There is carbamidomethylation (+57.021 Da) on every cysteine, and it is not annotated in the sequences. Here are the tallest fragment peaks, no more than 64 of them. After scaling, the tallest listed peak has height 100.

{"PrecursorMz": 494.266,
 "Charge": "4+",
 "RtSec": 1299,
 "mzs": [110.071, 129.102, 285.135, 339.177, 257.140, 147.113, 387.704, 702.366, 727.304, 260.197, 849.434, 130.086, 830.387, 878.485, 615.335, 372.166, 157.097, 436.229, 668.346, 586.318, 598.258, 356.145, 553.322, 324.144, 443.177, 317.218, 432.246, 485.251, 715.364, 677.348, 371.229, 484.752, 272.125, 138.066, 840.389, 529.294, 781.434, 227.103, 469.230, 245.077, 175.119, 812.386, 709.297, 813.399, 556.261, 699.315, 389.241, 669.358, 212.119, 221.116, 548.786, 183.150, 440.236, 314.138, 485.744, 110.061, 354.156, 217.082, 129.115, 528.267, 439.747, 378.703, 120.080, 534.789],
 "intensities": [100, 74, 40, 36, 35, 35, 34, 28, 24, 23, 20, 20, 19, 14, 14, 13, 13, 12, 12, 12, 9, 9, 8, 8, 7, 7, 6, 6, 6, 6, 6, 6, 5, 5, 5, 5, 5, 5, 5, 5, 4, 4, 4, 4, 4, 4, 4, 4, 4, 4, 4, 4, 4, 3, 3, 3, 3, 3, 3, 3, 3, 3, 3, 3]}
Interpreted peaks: 110.07 imm H, 339.18 b7++, 387.70 b8++, 702.37 b14-H2O++, 878.49 y7, 436.23 b9++, 668.35 y5, 553.32 y4, 485.25 b10++ isotope, 677.35 b7, 484.75 b10++, 781.43 y6, 175.12 y1, 548.79 b11++, 440.24 y3, 129.12 imm R, 439.75 y7++, 378.70 b8-H2O++
Candidates, best first:
#1 HSARPGAPPPQPLDLQHR	99%
Modified residues: none
Formula: C86H136N30O24
Explained intensity: 36%
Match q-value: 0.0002
Taxon: Homo sapiens
Precursor neutral mass: 1973.035 Da

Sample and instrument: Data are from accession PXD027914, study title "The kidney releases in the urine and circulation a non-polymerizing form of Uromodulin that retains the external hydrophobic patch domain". Sampled organism(s): Homo sapiens. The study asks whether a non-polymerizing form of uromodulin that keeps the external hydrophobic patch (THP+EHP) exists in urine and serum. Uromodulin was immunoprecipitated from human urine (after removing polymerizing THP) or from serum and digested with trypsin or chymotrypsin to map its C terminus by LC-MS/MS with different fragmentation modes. Sample details: material: urine; method: Orbitrap Exploris 480, FAIMS 3 compensation voltages, 180 min gradient. Digestion: trypsin. The fragments were produced by HCD.